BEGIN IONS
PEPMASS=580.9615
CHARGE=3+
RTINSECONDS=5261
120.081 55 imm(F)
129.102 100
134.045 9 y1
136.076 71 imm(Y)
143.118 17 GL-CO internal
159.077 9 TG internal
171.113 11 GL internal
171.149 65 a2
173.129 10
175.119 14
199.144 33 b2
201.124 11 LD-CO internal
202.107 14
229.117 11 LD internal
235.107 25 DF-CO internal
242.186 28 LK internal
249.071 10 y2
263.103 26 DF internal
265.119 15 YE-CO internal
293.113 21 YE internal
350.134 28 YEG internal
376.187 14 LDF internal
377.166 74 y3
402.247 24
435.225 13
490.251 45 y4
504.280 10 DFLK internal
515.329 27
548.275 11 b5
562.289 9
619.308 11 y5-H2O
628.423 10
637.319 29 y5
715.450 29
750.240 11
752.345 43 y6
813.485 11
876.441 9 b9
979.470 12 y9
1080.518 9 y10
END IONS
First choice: VVYEGLTGGLDFLKDD
Confidence: firm
Next best: none
Monoisotopic mass: 1739.8618 Da
Precursor error: +0.5 ppm
Bond coverage: 11 of 15
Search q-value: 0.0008
Protein: Ribulose bisphosphate carboxylase large chain (rbcL, P24313)
Location: 192-207

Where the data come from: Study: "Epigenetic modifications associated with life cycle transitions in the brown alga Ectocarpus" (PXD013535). This one is from Ectocarpus siliculosus. Peptides were generated by digestion with trypsin. Instrument = Q Exactive HF-X; fragmentation = HCD.